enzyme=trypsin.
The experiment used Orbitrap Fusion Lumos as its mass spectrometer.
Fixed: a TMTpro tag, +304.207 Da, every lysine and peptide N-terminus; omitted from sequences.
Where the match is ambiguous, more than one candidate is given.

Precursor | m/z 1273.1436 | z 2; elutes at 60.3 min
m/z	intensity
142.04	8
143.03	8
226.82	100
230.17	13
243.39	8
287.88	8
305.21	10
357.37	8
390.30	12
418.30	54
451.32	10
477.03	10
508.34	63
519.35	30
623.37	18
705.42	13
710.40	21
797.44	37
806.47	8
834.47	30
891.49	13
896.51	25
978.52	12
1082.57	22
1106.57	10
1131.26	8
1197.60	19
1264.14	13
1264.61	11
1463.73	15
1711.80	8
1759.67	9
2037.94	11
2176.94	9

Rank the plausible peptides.
ITWEGSQNQDADVSSDGK (90%)

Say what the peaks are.
451.32: y1; 508.34: y2; 623.37: y3; 710.40: y4; 797.44: y5; 896.51: y6; 1082.57: y8; 1197.60: y9; 1711.80: y14; 418.30: b1; 519.35: b2; 705.42: b3; 834.47: b4; 891.49: b5; 978.52: b6; 1106.57: b7; 1463.73: b10; 2037.94: b16; 390.30: a1; 806.47: a4; 1264.14: precursor-H2O^2+; 1264.61: precursor-NH3^2+; 305.21: cleaved tag

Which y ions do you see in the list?
y1, y2, y3, y4, y5, y6, y8, y9 and y14.

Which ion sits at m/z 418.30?
The ion b1 accounts for m/z 418.30: the first residue (I), charge 1+.

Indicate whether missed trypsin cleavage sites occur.
Missed cleavages: none.